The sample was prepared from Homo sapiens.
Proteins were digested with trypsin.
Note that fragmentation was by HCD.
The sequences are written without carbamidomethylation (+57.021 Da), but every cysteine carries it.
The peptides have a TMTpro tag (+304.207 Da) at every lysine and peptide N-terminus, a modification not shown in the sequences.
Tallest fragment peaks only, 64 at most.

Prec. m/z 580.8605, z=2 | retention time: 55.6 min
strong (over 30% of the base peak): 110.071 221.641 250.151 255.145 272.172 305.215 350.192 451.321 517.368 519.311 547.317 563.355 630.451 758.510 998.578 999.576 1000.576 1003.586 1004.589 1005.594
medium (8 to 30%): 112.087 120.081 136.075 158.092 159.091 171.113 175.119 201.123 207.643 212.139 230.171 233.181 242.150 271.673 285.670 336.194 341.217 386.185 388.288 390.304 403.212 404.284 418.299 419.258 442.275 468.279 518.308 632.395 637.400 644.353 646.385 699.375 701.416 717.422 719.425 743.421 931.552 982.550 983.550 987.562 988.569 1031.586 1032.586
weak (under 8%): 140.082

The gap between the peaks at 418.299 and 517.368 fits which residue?
Difference 99.069, in line with valine (V) (residue mass 99.068).

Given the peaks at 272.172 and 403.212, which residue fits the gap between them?
The spacing comes out at 131.040. That corresponds to methionine (M), residue mass 131.040.

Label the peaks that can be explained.
y1 (175.119) | y2 (272.172) | y3 (403.212) | y5 (644.353) | y6 (743.421) | b1 (418.299) | b2 (517.368) | b3 (630.451) | b4 (758.510) | y1-NH3 (158.092) | y2-NH3 (255.145) | y3-NH3 (386.185) | a1 (390.304) | R-NH3 immonium (112.087) | whole tag (305.215)

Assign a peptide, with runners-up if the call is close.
{"LVLQMPR": "99%"}

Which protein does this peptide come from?
Elongator complex protein 1 (ELP1, O95163), residues 707 to 713.

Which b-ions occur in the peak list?
b1, b2, b3 and b4.